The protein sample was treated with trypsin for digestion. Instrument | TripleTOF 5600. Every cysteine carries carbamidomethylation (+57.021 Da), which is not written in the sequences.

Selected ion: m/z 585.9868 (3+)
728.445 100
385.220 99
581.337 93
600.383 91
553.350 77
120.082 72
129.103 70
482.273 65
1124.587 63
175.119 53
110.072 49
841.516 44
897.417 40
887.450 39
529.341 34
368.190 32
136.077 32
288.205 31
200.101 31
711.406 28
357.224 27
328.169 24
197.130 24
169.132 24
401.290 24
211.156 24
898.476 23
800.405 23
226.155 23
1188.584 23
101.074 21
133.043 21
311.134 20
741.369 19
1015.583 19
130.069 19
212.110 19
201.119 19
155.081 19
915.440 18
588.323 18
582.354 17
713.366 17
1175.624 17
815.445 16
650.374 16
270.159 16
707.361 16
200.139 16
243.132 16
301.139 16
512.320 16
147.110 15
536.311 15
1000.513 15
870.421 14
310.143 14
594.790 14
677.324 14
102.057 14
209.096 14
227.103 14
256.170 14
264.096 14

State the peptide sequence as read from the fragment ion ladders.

The precursor appears at m/z 585.9868 with charge 3+; its neutral mass is 1754.939 Da.

We read the y series from the C-terminus, starting from water plus a proton (19.018):
y1 175.119: +156.101 = R
y2 288.205: +113.086 = L/I
y3 401.290: +113.085 = L/I
y4 529.341: +128.051 = Q
y5 600.383: +71.042 = A
y6 728.445: +128.062 = Q
y7 841.516: +113.071 = L/I
y9 1015.583: +174.067 = a mass that would fit S + S
y10 1175.624: +160.041 = C(+57.02)
Last y ion to whole peptide (MH+): 580.32 = an unresolved gap

b series read N-terminus first; origin at a proton (1.007):
b(n) 385.220: +384.213 = an unresolved gap
b(n) 482.273: +97.053 = P
b(n) 581.337: +99.064 = V
b(n) 741.369: +160.032 = C(+57.02)
b(n) 915.440: +174.071 = a mass that would fit S + S

These singly charged ions give only part of the sequence: [384.213 Da]PVC[174.071 Da]LQAQLLR. I and L are not distinguished.

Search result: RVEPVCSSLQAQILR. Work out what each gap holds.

384.213 = RVE (calculated 384.212)
174.071 = SS (calculated 174.064)
The whole peptide comes to 1754.946 Da, against 1754.939 measured.

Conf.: 0.99
Assignments: 133.043 (immonium C(cam)) | 169.132 (internal-PV-CO) | 175.119 (y1) | 197.130 (internal-PV) | 200.101 (internal-QA) | 227.103 (internal-EP) | 288.205 (y2) | 357.224 (a3) | 368.190 (b3-NH3) | 385.220 (b3) | 401.290 (y3) | 482.273 (b4) | 512.320 (y4-NH3) | 529.341 (y4) | 553.350 (a5) | 581.337 (b5) | 588.323 (y10^2) | 600.383 (y5) | 711.406 (y6-NH3) | 728.445 (y6) | 741.369 (b6) | 841.516 (y7) | 897.417 (b8-H2O) | 915.440 (b8) | 1015.583 (y9) | 1175.624 (y10)